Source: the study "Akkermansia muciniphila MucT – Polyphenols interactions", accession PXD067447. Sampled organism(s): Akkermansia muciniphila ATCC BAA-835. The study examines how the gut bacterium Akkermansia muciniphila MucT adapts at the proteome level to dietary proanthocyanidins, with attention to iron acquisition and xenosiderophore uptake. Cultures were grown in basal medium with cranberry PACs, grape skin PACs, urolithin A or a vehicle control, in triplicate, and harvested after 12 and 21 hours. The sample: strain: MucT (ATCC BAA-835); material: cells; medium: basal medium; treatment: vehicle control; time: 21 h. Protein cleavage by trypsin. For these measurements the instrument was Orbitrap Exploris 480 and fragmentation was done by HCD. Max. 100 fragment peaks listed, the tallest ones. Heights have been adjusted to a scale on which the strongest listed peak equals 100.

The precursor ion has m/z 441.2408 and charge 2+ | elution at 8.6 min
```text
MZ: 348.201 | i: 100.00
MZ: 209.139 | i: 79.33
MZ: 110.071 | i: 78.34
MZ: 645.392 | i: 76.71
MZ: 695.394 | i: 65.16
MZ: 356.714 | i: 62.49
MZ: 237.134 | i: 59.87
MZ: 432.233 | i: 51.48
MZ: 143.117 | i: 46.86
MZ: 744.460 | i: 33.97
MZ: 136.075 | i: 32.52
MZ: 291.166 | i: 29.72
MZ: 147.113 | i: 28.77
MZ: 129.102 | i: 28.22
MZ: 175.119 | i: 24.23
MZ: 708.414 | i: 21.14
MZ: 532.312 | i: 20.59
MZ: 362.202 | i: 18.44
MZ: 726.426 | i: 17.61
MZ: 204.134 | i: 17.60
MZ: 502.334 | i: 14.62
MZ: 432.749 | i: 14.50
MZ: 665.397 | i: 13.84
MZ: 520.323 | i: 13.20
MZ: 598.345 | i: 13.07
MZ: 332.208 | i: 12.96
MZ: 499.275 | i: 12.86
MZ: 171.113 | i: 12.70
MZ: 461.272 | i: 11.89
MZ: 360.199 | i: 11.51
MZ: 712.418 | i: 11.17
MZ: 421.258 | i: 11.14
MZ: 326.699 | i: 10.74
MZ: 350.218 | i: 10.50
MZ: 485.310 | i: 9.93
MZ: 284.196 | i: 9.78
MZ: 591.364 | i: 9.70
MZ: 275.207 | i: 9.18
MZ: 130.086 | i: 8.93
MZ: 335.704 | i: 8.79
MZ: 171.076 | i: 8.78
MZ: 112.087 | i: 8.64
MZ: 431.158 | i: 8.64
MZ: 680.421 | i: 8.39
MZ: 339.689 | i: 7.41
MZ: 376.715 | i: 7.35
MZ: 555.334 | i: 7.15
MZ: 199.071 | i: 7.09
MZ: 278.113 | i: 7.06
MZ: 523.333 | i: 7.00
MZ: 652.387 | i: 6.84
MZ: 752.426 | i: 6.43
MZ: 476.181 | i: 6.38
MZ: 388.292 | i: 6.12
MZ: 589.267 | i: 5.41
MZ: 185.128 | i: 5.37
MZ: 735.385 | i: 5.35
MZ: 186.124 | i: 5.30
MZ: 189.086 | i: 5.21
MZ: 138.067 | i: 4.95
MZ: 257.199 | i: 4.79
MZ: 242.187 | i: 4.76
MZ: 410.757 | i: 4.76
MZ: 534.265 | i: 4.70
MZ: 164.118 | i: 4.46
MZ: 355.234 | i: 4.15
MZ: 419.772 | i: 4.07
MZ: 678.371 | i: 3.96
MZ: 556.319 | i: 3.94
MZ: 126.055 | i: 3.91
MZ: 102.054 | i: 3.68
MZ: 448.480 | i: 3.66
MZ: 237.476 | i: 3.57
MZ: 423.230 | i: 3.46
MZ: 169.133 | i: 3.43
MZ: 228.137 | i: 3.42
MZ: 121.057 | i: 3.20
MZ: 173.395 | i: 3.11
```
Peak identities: 147.113 (y1) | 275.207 (y2) | 388.292 (y3) | 502.334 (y4) | 665.397 (y5) | 752.426 (y6) | 376.715 (y6++) | 129.102 (y1-H2O) | 130.086 (y1-NH3) | 257.199 (y2-H2O) | 485.310 (y4-NH3) | 199.071 (b2-H2O) | 476.181 (b4-H2O) | 589.267 (b5-H2O) | 102.054 (a1) | 189.086 (a2) | 432.233 (p-H2O++) | 136.075 (imm(Y))
Likeliest peptide: ESYNLKK (very high, 99%)
Mods: none
Chemical formula: C39H64N10O13
Mass error: +1.8 ppm
Matched intensity: 19%
Bonds covered: 6 of 6
From protein: Ribosome hibernation promoting factor (Amuc_0999, B2UQU2)
Position in protein: 143-149
Residues the ladder does not order: none
Probably co-isolated: HVIAVASGK (2+), giving 204.134 (y2) | 237.134 (b2) | 291.166 (y3) | 350.218 (b3) | 362.202 (y4) | 421.258 (b4) | 461.272 (y5) | 520.323 (b5) | 532.312 (y6) | 591.364 (b6) | 645.392 (y7) | 744.460 (y8)